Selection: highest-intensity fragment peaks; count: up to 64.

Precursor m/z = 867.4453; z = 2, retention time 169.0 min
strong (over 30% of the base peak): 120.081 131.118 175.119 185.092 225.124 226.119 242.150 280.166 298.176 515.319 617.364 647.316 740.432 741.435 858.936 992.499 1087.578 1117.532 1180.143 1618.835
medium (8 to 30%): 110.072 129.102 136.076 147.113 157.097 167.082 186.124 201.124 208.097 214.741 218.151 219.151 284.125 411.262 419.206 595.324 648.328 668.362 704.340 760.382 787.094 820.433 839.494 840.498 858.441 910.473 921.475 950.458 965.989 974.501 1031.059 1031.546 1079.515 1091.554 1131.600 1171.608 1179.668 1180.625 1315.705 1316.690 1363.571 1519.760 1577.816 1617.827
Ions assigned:
m/z 120.081: immonium F
m/z 175.119: y1
m/z 419.206: b3
m/z 617.364: y5
m/z 647.316: b5
m/z 858.441: p-H2O++
m/z 858.936: p-NH3++
m/z 1087.578: y10
m/z 1117.532: b10
m/z 1315.705: y12
Candidate sequences:
- RFDLDQGLGDLLSER (90%)
Theoretical neutral mass: 1732.8744 Da | Explained intensity: 22% | Cleavages seen: 4 of 14 | Protein: E3 ubiquitin-protein ligase BRE1A (RNF20, Q5ZLS3) | Residues: 110-124 | Species: Gallus gallus | Order not shown by the fragments: R1-D3, L4-D5, Q6-D10, L11-E14

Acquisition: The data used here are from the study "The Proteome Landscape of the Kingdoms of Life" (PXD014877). Sample conditions: organism: Gallus gallus; fraction: high-pH fraction 7. Protease for the digest: trypsin. The instrument was Q Exactive, and the fragmentation method was HCD.